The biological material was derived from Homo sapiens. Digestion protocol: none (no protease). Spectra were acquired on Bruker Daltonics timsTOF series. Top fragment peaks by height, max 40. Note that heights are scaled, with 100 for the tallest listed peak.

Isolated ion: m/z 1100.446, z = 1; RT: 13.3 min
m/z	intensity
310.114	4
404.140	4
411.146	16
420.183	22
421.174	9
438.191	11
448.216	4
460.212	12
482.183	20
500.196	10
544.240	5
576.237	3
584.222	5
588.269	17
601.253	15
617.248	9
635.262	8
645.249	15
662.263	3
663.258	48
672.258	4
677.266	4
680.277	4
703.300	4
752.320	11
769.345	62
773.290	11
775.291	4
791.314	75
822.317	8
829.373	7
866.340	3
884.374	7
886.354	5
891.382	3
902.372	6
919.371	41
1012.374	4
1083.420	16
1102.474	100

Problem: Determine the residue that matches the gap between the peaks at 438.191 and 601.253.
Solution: A residue mass of 163.063, that of tyrosine (Y), matches the observed gap of 163.062.

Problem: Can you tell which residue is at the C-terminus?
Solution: Tyrosine (Y).

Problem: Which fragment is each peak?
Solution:
  411.146 b4-H2O
  420.183 y3-H2O
  438.191 y3
  460.212 internal PAYQ
  482.183 b5-H2O
  500.196 b5
  584.222 y4-NH3
  588.269 internal PAYQQ
  601.253 y4
  635.262 a6
  645.249 b6-H2O
  663.258 b6
  752.320 y6-NH3
  769.345 y6
  773.290 b7-H2O
  791.314 b7
  884.374 y7
  891.382 a8
  919.371 b8
  1083.420 p-NH3

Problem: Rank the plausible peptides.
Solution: ESDPAYQQY - very high